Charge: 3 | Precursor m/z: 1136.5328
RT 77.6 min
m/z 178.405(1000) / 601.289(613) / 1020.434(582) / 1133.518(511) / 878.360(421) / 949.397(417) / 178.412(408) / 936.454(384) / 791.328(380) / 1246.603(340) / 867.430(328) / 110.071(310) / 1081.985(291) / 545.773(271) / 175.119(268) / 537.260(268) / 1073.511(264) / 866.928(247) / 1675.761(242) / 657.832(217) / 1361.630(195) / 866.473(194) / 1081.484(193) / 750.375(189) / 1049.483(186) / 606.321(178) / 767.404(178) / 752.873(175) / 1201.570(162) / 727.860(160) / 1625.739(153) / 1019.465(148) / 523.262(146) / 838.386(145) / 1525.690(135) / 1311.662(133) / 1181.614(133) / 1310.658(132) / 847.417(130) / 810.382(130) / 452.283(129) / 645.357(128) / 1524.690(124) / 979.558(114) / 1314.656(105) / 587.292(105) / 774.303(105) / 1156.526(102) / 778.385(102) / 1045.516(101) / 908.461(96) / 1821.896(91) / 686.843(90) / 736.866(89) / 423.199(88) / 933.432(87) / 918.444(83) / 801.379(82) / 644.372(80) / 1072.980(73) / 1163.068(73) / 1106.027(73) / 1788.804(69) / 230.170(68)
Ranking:
- [+304.2071]-FWEVISDEHGIDPTGTYHGDSDLQ[+0.9840]LDR, probability 80%
Neutral mass: 3406.577 Da
Assignments:
ion	m/z
H immonium	110.071
y1	175.119
int. HGID	423.199
b1	452.283
y5	645.357
b10²⁺	752.873
b3	767.404
y15²⁺	838.386
y7	847.417
b4	866.473
b12²⁺	866.928
b12²⁺+i	867.430
b5	979.558
y9	1019.465
y19²⁺	1049.483
y10	1156.526
b7	1181.614
b8	1310.658
b8+i	1311.662
y15	1675.761
Probably mixed in: [+304.2071]-WDGSWHQLGTM[+15.9949]YTYDILAASPC[+57.0215]C[+57.0215]QAR, charge 3, m/z 1136.52; its peaks: b2 606.321, b4 750.375, y6 791.328, y7 878.360, b5 936.454, y8 949.397, y9 1020.434, b6 1073.511, y10 1133.518, b7 1201.570, y11 1246.603, b8 1314.656, y12 1361.630, y13 1524.690, y14 1625.739, y15 1788.804

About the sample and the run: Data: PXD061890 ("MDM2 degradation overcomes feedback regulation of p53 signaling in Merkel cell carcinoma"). The biological source of the sample is Homo sapiens. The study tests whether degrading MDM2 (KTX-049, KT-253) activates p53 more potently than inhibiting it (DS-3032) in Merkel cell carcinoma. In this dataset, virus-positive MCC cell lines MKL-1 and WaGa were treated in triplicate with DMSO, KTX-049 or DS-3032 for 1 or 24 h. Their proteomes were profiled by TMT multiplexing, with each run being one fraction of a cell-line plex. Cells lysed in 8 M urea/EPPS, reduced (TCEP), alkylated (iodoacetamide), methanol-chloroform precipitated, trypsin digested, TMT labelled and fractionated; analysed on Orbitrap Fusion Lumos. Proteins were cut into peptides with trypsin. The mass spectrometer used was Orbitrap Fusion Lumos, with HCD as the fragmentation method.